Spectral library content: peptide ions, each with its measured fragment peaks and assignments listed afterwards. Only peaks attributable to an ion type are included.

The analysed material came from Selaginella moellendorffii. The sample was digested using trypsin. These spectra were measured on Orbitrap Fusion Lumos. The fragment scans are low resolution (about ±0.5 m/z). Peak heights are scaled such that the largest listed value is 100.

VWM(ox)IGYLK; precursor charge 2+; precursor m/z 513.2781
286.17:21 "b2"
423.43:8 "y3"
433.37:12 "b3"
463.95:33 "y7²⁺"
480.47:17 "y4"
504.23:12 "p-H2O²⁺"
593.52:33 "y5"
594.52:15 "y5+i"
603.42:7 "b5"
740.56:100 "y6"
741.54:32 "y6+i"
766.60:16 "b6"
767.46:7 "b6+i"
879.70:9 "b7"
926.77:10 "y7"
How sure: 99%

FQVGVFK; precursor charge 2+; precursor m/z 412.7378
259.11:8 "b2-NH3"
276.21:40 "b2"
294.32:4 "y2"
375.33:12 "b3"
403.57:20 "p-H2O²⁺"
450.37:25 "y4"
451.43:6 "y4+i"
514.35:2 "b5-NH3"
549.46:100 "y5"
550.41:35 "y5+i"
677.55:8 "y6"
678.54:10 "b6"
679.57:2 "b6+i"
How sure: 99%

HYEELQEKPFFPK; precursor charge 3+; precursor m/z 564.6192
244.29:19 "y2"
301.22:23 "b2"
520.50:25 "y4-H2O or b8-H2O²⁺"
635.53:94 "y5"
636.50:29 "y5+i"
651.64:18 "b10²⁺"
672.47:43 "b5"
696.71:90 "y11²⁺"
725.18:62 "b11²⁺"
763.64:19 "y6"
773.69:14 "b12²⁺"
777.98:100 "y12²⁺"
800.57:39 "b6"
801.57:17 "b6+i"
892.79:30 "y7"
929.59:64 "b7"
930.57:24 "b7+i"
How sure: 99%